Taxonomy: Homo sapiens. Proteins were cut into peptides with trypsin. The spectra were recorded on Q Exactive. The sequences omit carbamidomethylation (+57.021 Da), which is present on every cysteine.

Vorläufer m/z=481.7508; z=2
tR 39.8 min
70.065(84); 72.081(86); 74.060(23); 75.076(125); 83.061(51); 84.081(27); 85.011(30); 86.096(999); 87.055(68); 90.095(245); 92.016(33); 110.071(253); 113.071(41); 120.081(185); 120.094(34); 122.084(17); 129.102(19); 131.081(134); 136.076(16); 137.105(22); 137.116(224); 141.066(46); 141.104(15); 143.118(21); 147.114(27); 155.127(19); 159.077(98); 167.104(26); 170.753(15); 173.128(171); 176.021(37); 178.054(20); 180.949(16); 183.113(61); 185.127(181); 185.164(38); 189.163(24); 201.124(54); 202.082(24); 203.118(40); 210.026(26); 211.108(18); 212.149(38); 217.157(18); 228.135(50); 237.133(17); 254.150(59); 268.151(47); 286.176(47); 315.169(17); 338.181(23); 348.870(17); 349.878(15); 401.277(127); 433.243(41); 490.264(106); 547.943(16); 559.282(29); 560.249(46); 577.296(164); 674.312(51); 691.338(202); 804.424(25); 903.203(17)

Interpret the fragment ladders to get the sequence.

From precursor m/z 481.7508 and charge 2+, the neutral mass comes to 961.487 Da.

y ions read from the C-terminal end; the starting point is water plus a proton (19.018):
y1 185.127: +166.109 = R(+10.01)
y2 286.176: +101.049 = T
y3 433.243: +147.067 = F
y4 490.264: +57.021 = G
y5 577.296: +87.032 = S
y6 691.338: +114.042 = N
y7 804.424: +113.086 = L/I
What is left from the last y ion to MH+: 158.07 = a gap that fits A + S, or G + T (order open)

Partial sequence: <gap 158.07>LNSGFTR[+10.0083]. Read L as L or I.

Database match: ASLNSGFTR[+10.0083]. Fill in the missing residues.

AS weighs 158.069, for the gap of 158.07.
Calculated mass 961.486 Da; observed 961.487 Da.

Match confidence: 99%
Ion assignments: 74.060 = imm(T); 86.096 = imm(L/I); 87.055 = imm(N); 120.081 = imm(F); 131.081 = a2; 141.066 = b2-18; 159.077 = b2; 173.128 = int. SL-28; 183.113 = int. SL-18; 185.127 = y1; 201.124 = int. SL; 202.082 = int. NS; 228.135 = int. LN; 254.150 = b3-18; 286.176 = y2; 315.169 = int. SLN; 433.243 = y3; 490.264 = y4; 559.282 = y5-18; 577.296 = y5; 674.312 = y6-17; 691.338 = y6; 804.424 = y7